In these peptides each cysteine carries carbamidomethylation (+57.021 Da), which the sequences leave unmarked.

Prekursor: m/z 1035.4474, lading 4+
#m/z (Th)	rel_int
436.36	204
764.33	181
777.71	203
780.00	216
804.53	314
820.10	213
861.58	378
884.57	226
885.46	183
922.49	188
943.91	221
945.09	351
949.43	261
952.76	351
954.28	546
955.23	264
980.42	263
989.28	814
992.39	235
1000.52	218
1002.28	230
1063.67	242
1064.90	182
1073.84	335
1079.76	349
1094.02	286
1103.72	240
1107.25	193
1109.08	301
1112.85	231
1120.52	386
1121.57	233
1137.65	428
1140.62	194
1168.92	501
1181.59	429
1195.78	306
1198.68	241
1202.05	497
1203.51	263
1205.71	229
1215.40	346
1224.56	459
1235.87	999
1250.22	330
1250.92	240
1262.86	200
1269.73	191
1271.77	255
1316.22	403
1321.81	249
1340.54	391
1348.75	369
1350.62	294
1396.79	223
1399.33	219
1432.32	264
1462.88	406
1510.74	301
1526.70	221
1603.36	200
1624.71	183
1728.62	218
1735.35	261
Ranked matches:
1) (pyro)-QLYDHM(ox)IDDSMICAGNLQKPGQDTCQGDSGGPLTCEK	45%
2) (pyro)-QLYDHMIDDSM(ox)ICAGNLQKPGQDTCQGDSGGPLTCEK	45%
Protein: Factor VII-activating protease (HABP2, Q14520); Residues: 481-517; Organism: Homo sapiens; Neutral mass: 4137.760 Da
Assignments (top candidate): y3 at 436.36, y7 at 804.53, y8 at 861.58, y10 at 1063.67, y11 at 1120.52, y15 at 1624.71, y18 2+ at 954.28, y22 2+ at 1195.78, b11 at 1348.75, b17 2+ at 989.28, b20 3+ at 777.71, y24-H2O 2+ at 1250.92, y11 M+1 at 1121.57

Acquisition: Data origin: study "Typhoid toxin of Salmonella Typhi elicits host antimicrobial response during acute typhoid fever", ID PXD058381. Sampled organism(s): Homo sapiens. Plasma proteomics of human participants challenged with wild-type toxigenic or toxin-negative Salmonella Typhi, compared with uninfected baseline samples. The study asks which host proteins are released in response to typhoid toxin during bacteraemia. Recorded for this sample: material: blood plasma, immunodepleted of 14 abundant proteins. Enzyme used for proteolysis: trypsin. Note that the data were acquired on LTQ Orbitrap Elite with CID fragmentation. Fragment masses are of low resolution, good to about 0.5 m/z.